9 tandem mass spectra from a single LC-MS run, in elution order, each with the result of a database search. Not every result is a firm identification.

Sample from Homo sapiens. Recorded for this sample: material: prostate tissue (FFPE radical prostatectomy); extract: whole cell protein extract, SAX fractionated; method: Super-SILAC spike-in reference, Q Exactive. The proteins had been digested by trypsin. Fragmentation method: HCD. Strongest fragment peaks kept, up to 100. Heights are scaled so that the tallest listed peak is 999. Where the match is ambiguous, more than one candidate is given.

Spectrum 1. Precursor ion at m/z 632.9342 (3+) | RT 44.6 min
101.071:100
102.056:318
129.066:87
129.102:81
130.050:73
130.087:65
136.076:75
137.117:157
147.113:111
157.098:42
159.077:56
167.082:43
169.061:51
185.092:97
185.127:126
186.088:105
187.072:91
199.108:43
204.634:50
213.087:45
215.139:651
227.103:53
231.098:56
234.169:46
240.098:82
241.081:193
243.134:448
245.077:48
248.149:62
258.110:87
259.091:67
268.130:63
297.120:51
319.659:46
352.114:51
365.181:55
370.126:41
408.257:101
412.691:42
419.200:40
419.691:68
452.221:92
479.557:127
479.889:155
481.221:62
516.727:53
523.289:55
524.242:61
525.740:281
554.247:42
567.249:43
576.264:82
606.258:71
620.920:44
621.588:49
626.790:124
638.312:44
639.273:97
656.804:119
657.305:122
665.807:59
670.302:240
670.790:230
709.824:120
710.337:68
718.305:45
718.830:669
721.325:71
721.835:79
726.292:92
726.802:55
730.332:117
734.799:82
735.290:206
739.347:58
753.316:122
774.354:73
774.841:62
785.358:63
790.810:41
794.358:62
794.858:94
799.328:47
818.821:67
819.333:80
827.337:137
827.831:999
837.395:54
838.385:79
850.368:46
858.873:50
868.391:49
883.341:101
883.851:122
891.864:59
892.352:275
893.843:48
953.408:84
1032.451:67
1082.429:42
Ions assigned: y1 +K 147.113 | y3 +SM 365.181 | y4 +S 452.221 | y5 +D 567.249 | y7 +N[+0.9840]R 838.385 | y7²⁺ 419.691 | y8 +D 953.408 | y9 +E 1082.429 | y10²⁺ +E 606.258 | y12²⁺ +EE 735.290 | y13²⁺ +Q 799.328 | y14²⁺ +G 827.831 | y15²⁺ +E 892.352 | b2 +LE 243.134 | y1-H2O 129.102 | y1-NH3 130.087 | y12-H2O²⁺ 726.292 | y13-NH3²⁺ 790.810 | y14-H2O²⁺ 818.821 | y15-H2O²⁺ 883.341 | y15-NH3²⁺ 883.851 | a2 215.139 | immonium Q 101.071 | immonium E 102.056
Peptide call: LEGQEEEEDN[+0.9840]RDSSMK, 98%
Matched intensity: 39% | Observed mass: 1895.781 Da

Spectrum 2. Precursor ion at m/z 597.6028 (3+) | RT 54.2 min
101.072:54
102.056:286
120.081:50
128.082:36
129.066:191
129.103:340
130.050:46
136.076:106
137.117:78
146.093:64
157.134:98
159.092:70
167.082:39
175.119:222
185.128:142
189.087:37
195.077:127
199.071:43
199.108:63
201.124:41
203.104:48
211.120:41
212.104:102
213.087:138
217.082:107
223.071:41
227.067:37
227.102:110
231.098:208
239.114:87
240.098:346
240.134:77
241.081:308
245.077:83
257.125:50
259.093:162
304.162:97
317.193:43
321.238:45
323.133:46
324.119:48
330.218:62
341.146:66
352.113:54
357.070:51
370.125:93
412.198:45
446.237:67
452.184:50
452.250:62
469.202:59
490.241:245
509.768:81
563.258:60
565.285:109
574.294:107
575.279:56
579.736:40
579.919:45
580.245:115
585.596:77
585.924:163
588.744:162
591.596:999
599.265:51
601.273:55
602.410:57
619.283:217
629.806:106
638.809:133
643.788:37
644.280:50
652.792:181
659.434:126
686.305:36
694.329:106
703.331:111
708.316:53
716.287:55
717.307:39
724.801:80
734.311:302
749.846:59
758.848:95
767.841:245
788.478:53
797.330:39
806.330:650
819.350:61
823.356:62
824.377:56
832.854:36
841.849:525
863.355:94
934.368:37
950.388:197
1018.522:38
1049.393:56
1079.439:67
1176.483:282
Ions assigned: y1 +R 175.119 | y2 +E 304.162 | y3 +W 490.241 | y4 +E 619.283 | y5 +D 734.311 | y6 +E 863.355 | y7 +S 950.388 | y8 +E 1079.439 | y9 +P 1176.483 | y9²⁺ 588.744 | y10²⁺ +K 652.792 | y11²⁺ +E 717.307 | y12²⁺ +T 767.841 | b2 +QQ 257.125 | y4-H2O 601.273 | y9-H2O²⁺ 579.736 | y10-H2O²⁺ 643.788 | y10-NH3²⁺ 644.280 | y13-NH3²⁺ 823.356 | b2-H2O 239.114 | b2-NH3 240.098 | b3-NH3 341.146 | b4-H2O 469.202 | b7-NH3 824.377 | b7-H2O²⁺ 412.198 | a1 101.072 | parent-H2O³⁺ 591.596 | immonium E 102.056 | immonium W 159.092
Peptide call: QQTEKPESEDEWER, 99%
Matched intensity: 40% | Observed mass: 1789.787 Da

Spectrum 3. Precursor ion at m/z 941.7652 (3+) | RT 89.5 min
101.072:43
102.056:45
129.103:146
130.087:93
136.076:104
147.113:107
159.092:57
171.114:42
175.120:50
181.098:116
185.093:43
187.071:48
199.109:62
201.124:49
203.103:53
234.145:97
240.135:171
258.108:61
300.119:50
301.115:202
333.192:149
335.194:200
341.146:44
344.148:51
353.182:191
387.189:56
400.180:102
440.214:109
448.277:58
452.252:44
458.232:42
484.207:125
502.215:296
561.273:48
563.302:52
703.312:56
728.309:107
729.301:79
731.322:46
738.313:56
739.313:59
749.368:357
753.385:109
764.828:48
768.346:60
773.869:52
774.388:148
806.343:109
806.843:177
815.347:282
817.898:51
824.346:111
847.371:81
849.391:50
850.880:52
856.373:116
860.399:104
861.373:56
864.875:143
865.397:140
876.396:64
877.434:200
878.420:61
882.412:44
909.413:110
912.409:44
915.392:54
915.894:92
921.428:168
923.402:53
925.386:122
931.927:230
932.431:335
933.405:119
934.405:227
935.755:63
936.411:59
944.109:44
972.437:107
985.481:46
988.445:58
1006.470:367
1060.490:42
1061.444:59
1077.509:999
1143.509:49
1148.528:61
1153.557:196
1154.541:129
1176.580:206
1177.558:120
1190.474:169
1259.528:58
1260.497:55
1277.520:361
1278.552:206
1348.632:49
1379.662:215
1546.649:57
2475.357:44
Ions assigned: y1 +K 147.113 | y2 +S 234.145 | y3 +T 335.194 | y4 +I 448.277 | y5 +D 563.302 | y7 +GE 749.368 | y8 +Q 877.434 | y9 +E 1006.470 | y10 +A 1077.509 | y11 +V 1176.580 | b2 +TT 203.103 | b10 1061.444 | b11 +E 1190.474 | b12 +S 1277.520 | b14²⁺ +PT 738.313 | b15 +A 1546.649 | b16²⁺ +T 824.346 | b18²⁺ +VA 909.413 | y1-H2O 129.103 | y1-NH3 130.087 | y3-H2O²⁺ 159.092 | y8-NH3 860.399 | y9-H2O 988.445 | y10-NH3 1060.490 | b2-H2O 185.093 | b3-H2O 300.119 | b12-NH3 1260.497 | b14-H2O²⁺ 729.301 | b15-H2O²⁺ 764.828 | b16-H2O²⁺ 815.347 | b17-H2O²⁺ 864.875 | parent-H2O³⁺ 935.755 | internal VA 171.114 | internal PT-H2O 181.098 | internal EG 187.071 | internal PT 199.109 | internal TV 201.124 | internal EQ 258.108 | immonium Q 101.072 | immonium E 102.056
Peptide call: TTDEGAKN[+0.9840]NEESPTATVAEQGEDITSK, 55%; or TTDEGAKNN[+0.9840]EESPTATVAEQGEDITSK, 45%
Observed mass: 2822.274 Da

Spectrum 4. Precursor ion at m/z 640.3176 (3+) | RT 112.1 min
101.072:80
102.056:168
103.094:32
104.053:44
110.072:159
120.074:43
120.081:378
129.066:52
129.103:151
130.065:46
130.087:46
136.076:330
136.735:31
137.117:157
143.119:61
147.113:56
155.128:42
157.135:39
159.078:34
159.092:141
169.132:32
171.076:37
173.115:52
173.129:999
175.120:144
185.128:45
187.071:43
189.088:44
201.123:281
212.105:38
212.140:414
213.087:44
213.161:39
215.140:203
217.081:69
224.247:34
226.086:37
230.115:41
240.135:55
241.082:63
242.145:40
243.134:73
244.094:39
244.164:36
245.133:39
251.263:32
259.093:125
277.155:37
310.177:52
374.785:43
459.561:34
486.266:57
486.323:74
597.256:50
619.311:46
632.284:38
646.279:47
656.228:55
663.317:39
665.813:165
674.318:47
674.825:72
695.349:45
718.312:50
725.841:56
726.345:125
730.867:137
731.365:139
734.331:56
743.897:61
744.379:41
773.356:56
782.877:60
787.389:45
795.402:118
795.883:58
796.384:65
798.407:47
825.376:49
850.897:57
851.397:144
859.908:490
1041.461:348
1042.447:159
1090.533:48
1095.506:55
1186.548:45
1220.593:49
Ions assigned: y1 +R 175.120 | y5 619.311 | y6 +D 734.331 | y9 +LDK 1090.533 | y11²⁺ +Q[+0.9840]E 674.825 | y12²⁺ +I 731.365 | y13²⁺ +E 795.883 | y14²⁺ +Q 859.908 | b2 +SI 201.123 | y4-H2O 486.266 | y11-H2O²⁺ 665.813 | y14-H2O²⁺ 850.897 | y14-NH3²⁺ 851.397 | a2 173.129 | immonium Q 101.072 | immonium E 102.056 | y13²⁺ M+1 796.384
Peptide call: SIQEIQ[+0.9840]ELDKDDESLR, 60%; or SIQ[+0.9840]EIQELDKDDESLR, 40%
Observed mass: 1917.931 Da

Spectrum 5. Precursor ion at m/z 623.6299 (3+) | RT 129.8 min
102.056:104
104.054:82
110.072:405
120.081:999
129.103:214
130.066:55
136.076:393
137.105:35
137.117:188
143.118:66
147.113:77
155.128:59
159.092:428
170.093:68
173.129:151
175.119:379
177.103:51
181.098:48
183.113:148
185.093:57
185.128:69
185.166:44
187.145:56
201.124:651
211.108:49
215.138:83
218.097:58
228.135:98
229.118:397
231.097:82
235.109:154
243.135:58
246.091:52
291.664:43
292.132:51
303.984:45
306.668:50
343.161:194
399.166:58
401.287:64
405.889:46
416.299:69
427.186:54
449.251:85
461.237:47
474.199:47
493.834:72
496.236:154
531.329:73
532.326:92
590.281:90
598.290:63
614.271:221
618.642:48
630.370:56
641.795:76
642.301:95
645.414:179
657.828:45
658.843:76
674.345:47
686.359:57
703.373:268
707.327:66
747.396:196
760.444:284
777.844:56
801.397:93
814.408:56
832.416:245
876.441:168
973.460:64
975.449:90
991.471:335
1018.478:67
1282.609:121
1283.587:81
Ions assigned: y1 +R 175.119 | y3 +LK 416.299 | y4 +D 531.329 | y6 +TD 747.396 | y7 +E 876.441 | y8 +N[+0.9840] 991.471 | y8²⁺ 496.236 | y10²⁺ +GF 598.290 | y11 +S 1282.609 | y11²⁺ 641.795 | y12²⁺ +M 707.327 | b2 +ID 229.118 | y8-H2O 973.460 | b2-H2O 211.108 | a2 201.124 | internal SGF 292.132 | internal DIN 343.161 | internal DINM 474.199 | immonium E 102.056 | immonium M 104.054 | immonium F 120.081 | y11²⁺ M+1 642.301
Peptide call: IDINMSGFN[+0.9840]ETDDLKR, 99%
Matched intensity: 43% | Observed mass: 1867.868 Da

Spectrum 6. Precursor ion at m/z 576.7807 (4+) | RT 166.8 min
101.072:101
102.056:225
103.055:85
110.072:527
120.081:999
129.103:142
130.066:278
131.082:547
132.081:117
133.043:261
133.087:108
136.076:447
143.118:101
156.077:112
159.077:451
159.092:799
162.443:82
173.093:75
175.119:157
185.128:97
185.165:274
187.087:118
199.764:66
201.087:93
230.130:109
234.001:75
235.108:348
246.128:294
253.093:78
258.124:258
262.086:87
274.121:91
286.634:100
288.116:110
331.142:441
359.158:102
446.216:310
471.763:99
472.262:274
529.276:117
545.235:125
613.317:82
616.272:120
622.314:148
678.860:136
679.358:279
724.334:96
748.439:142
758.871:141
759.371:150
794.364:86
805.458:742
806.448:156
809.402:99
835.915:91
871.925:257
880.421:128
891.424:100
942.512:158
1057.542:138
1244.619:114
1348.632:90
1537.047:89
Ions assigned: y1 +R 175.119 | y6 748.439 | y7 +G 805.458 | y8 +H 942.512 | y8²⁺ 471.763 | y9 +D 1057.542 | y9²⁺ 529.276 | y10²⁺ +W 622.314 | y11²⁺ +I 678.860 | y12²⁺ +C[+57.0215] 758.871 | y13²⁺ +T 809.402 | y15²⁺ +AA 880.421 | b2 +SA 159.077 | b3 +E 288.116 | b4 +A 359.158 | b5 +W 545.235 | b6 +A 616.272 | y10-H2O²⁺ 613.317 | y14-H2O²⁺ 835.915 | y15-NH3²⁺ 871.925 | a2 131.082 | internal AT 173.093 | internal AE 201.087 | internal AW-CO 230.130 | internal C[+57.0215]I-CO 246.128 | internal DH 253.093 | internal AW 258.124 | internal TC[+57.0215] 262.086 | internal C[+57.0215]I 274.121 | immonium E 102.056 | immonium H 110.072 | immonium C(cam) 133.043 | immonium Y 136.076 | immonium W 159.092 | y12²⁺ M+1 759.371
Peptide call: SAEAWAATC[+57.0215]IWDHGPSYLLR, 99%
Matched intensity: 59% | Observed mass: 2303.094 Da

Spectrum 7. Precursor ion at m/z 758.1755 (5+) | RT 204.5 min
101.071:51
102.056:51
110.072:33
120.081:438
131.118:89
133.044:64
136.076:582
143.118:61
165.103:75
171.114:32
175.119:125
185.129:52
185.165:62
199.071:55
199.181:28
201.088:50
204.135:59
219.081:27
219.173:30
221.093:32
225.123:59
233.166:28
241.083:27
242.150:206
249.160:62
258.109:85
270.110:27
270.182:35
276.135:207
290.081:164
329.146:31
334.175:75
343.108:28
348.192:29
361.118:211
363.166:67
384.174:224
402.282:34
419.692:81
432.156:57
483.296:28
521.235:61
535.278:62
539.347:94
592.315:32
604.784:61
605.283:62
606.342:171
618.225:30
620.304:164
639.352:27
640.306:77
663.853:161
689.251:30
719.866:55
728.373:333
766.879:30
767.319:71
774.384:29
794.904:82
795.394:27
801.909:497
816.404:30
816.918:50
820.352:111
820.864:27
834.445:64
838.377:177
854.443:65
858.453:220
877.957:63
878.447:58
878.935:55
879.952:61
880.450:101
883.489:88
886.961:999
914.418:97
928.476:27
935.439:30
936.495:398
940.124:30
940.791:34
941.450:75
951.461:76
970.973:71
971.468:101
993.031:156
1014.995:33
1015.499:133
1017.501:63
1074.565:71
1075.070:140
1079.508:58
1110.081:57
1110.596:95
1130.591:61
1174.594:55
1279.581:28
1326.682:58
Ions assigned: y1 +R 175.119 | y7 883.489 | y10²⁺ +TNL 606.342 | y11 +D 1326.682 | y11²⁺ 663.853 | y12²⁺ +E 728.373 | y13²⁺ +F 801.909 | y14²⁺ +L 858.453 | y15²⁺ +G 886.961 | y16²⁺ +V 936.495 | y17²⁺ +L 993.031 | y18²⁺ +Y 1074.565 | y24³⁺ 951.461 | b2 +FQ 276.135 | b3 +S 363.166 | b5 +SA 521.235 | b6 +V 620.304 | y12-NH3²⁺ 719.866 | y15-H2O²⁺ 877.957 | y15-NH3²⁺ 878.447 | internal AV-CO 143.118 | internal AV 171.114 | internal AL 185.129 | internal EA 201.088 | internal LQ 242.150 | internal QE 258.109 | internal LVG 270.182 | internal C[+57.0215]E 290.081 | internal QEA 329.146 | internal EAC[+57.0215]-H2O 343.108 | internal EAC[+57.0215] 361.118 | immonium Q 101.071 | immonium E 102.056 | immonium H 110.072 | immonium F 120.081 | immonium C(cam) 133.044 | immonium Y 136.076 | y18²⁺ M+1 1075.070
Peptide call: FQSSAVMALQEAC[+57.0215]ESYLVGLFEDTNLC[+57.0215]VIHAKR, 99%
Matched intensity: 63% | Observed mass: 3785.841 Da

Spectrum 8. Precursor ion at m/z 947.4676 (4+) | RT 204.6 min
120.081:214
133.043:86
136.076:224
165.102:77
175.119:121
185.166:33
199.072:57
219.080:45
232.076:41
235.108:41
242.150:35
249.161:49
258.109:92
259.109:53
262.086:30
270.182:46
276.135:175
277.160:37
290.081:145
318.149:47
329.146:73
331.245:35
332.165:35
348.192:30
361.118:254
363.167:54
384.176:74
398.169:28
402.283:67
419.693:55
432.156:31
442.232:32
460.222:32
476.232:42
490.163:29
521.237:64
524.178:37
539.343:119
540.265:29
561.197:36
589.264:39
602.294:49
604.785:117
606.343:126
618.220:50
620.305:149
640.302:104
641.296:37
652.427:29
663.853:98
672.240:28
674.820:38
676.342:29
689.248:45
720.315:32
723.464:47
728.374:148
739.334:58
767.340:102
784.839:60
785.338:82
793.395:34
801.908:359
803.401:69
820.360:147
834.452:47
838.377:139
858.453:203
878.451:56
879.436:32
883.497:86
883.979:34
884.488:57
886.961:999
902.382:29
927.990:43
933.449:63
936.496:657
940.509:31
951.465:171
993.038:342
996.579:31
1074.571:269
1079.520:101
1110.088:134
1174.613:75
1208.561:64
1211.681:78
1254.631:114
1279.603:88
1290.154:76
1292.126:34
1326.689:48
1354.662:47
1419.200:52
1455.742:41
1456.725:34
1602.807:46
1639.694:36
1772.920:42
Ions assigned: y1 +R 175.119 | y6 723.464 | y7 +C[+57.0215] 883.497 | y8 +L 996.579 | y10 +TN 1211.681 | y10²⁺ 606.343 | y11 +D 1326.689 | y11²⁺ 663.853 | y12 +E 1455.742 | y12²⁺ 728.374 | y13 +F 1602.807 | y13²⁺ 801.908 | y14²⁺ +L 858.453 | y15 +G 1772.920 | y15²⁺ 886.961 | y16²⁺ +V 936.496 | y17²⁺ +L 993.038 | y18²⁺ +Y 1074.571 | y24³⁺ 951.465 | b2 +FQ 276.135 | b3 +S 363.167 | b5 +SA 521.237 | b6 +V 620.305 | y13-NH3²⁺ 793.395 | y15-NH3²⁺ 878.451 | y16-NH3²⁺ 927.990 | b2-NH3 259.109 | b6-H2O 602.294 | internal AC[+57.0215] 232.076 | internal LQ 242.150 | internal QE 258.109 | internal C[+57.0215]E-CO 262.086 | internal LVG 270.182 | internal C[+57.0215]E 290.081 | internal QEA 329.146 | internal EAC[+57.0215] 361.118 | internal ALQE 442.232 | internal EAC[+57.0215]E 490.163 | immonium F 120.081 | immonium C(cam) 133.043 | immonium Y 136.076
Peptide call: FQSSAVMALQEAC[+57.0215]ESYLVGLFEDTNLC[+57.0215]VIHAKR, 99%
Matched intensity: 63% | Observed mass: 3785.841 Da

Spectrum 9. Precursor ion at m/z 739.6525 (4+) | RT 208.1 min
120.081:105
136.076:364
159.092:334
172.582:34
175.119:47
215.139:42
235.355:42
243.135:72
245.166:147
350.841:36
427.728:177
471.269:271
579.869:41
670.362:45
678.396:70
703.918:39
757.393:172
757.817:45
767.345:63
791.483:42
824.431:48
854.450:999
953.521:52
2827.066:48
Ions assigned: y1 +R 175.119 | y5 471.269 | y7 +AQ 670.362 | y8 +S 757.393 | y9 +P 854.450 | y9²⁺ 427.728 | y10 +V 953.521 | b6 678.396 | b7 +L 791.483 | internal LT 215.139 | internal LE 243.135 | immonium Y 136.076 | immonium W 159.092
Peptide call: LAWPPLLTADSGYYVLELVPSAQPGAAR, 90%
Matched intensity: 81% | Observed mass: 2954.581 Da